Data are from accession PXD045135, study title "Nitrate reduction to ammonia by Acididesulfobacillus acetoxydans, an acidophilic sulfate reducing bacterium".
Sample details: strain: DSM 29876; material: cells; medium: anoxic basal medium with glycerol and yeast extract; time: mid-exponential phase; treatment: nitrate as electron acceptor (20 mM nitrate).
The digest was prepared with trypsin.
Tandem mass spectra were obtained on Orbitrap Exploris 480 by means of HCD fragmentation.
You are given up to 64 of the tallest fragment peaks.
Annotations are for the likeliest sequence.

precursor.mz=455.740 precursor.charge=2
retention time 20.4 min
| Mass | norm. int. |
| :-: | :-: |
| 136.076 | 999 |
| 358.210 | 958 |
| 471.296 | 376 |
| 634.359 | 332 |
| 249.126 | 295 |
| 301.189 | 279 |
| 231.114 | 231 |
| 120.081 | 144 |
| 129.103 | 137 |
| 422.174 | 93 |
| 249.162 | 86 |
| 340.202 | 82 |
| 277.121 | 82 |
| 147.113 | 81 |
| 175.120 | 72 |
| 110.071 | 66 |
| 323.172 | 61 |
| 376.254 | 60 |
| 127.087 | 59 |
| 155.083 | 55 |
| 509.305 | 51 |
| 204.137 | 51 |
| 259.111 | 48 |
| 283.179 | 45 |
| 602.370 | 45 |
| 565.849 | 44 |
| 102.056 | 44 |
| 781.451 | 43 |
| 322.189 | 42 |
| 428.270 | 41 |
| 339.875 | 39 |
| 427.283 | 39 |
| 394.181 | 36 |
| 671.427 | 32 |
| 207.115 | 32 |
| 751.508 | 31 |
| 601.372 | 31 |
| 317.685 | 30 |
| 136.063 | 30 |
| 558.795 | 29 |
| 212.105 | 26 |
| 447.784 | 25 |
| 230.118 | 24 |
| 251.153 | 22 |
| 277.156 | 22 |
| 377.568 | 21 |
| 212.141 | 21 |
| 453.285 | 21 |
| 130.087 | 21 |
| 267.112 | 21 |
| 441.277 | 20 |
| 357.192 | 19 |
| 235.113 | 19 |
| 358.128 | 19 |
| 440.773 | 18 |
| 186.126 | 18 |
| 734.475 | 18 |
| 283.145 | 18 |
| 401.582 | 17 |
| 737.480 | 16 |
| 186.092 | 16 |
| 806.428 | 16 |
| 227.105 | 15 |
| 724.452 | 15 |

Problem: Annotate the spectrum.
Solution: 136.076 (imm Y) | 358.210 (y4) | 471.296 (y5) | 634.359 (y6) | 249.126 (a2) | 301.189 (y3) | 120.081 (imm F) | 129.103 (y1-H2O) | 422.174 (b3-H2O) | 249.162 (YL-CO internal) | 340.202 (y4-H2O) | 277.121 (b2) | 147.113 (y1) | 127.087 (GP-CO internal) | 155.083 (GP internal) | 204.137 (y2) | 259.111 (b2-H2O) | 283.179 (y3-H2O) | 102.056 (a1) | 317.685 (y6(2+)) | 212.105 (GPG internal) | 277.156 (YL internal) | 130.087 (y1-NH3) | 186.126 (y2-H2O)

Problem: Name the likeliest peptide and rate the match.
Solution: EFYLGPGK
Posterior probability: 0.99

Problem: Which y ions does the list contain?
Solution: y1, y2, y3, y4, y5 and y6.